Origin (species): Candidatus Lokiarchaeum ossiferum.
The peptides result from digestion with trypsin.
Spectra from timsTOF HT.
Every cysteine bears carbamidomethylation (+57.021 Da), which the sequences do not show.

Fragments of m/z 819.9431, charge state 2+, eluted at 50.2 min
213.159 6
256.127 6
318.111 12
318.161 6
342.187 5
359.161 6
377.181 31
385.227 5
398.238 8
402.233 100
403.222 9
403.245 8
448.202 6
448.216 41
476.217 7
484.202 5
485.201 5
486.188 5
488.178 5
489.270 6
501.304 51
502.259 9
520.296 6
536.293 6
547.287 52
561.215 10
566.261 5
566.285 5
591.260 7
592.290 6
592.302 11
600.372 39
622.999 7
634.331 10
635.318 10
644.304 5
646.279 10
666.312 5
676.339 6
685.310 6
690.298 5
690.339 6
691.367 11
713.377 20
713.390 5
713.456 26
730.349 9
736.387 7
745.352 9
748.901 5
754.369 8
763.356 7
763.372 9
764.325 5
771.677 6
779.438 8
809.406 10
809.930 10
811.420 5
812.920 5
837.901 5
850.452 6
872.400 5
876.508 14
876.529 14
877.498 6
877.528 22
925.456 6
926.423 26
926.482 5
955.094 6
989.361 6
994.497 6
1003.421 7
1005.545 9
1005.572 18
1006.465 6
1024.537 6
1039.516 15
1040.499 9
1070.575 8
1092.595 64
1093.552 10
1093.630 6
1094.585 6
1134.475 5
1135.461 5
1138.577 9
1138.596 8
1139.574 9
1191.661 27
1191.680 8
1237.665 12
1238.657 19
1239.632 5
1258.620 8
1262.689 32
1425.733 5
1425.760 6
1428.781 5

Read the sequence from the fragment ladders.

For precursor m/z 819.9431 and charge 2+: neutral mass 1637.872 Da.

In the y series, reading runs from the C-terminus and begins at water plus a proton (19.018):
y 402.233: +383.215 = a gap of unknown composition
y 501.304: +99.071 = V
y 600.372: +99.068 = V
y 713.456: +113.084 = L/I
y 876.529: +163.073 = Y
y 1005.572: +129.043 = E
y 1092.595: +87.023 = S
y 1191.661: +99.066 = V
y 1262.689: +71.028 = A
y 1425.760: +163.071 = Y
How far from the last y ion to MH+? 213.12 = tentatively G + R, or N + V, order unknown

Starting from a proton (1.007), the b series reads from the N-terminus:
b 377.181: +376.174 = a gap of unknown composition
b 448.216: +71.035 = A
b 547.287: +99.071 = V
b 634.331: +87.044 = S
b 763.356: +129.025 = E
b 926.423: +163.067 = Y
b 1039.516: +113.093 = L/I
b 1138.577: +99.061 = V
b 1237.665: +99.088 = V
From: last b ion; to: whole peptide (MH+ - H2O); difference: 383.20 = a gap of unknown composition

Result: [gap 213.12]YAVSEYLVV[gap 383.215], incomplete where a mass is shown. L is written for L/I.

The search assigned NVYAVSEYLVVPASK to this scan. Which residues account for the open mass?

NV weighs 213.111, for the gap of 213.12.
PASK weighs 383.217, for the gap of 383.215.
Calculated mass 1637.866 Da; observed 1637.872 Da.

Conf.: 99%
Ion assignments: LV internal = 213.16, PAS internal = 256.13, b3 = 377.18, y4 = 402.23, b4 = 448.22, y5 = 501.30, b5 = 547.29, y6 = 600.37, b6 = 634.33, y13^2 = 713.39, y7 = 713.46, b7-18 = 745.35, b7 = 763.36, precursor-17^2 = 811.42, y8 = 876.53, b8 = 926.42, y9 = 1005.57, b9 = 1039.52, y10 = 1092.60, b10 = 1138.58, b10 iso1 = 1139.57, y11 = 1191.66, b11 = 1237.67, y12 = 1262.69, y13 = 1425.76